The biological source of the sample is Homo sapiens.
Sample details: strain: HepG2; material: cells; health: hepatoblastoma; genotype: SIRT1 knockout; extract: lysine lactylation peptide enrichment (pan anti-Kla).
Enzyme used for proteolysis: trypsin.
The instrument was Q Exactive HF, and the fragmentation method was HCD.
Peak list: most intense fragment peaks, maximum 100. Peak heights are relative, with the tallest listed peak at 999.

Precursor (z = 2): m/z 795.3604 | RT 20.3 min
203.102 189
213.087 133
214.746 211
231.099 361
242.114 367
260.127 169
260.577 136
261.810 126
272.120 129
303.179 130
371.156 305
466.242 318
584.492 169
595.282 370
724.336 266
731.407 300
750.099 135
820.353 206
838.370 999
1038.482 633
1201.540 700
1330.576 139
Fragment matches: 303.179 -> y2, 466.242 -> y3, 595.282 -> y4, 724.336 -> y5, 838.370 -> y6, 1038.482 -> y7, 1201.540 -> y8, 1330.576 -> y9, 260.127 -> b3, 820.353 -> y6-H2O, 242.114 -> b3-H2O, 371.156 -> b4-H2O, 203.102 -> internal TE-CO, 213.087 -> internal TE-H2O, 231.099 -> internal TE
Likeliest peptide: SATEYK[+72.0211]NEEYQR, probability 0.75; or none of these, probability 0.25
Precursor neutral mass: 1588.706 Da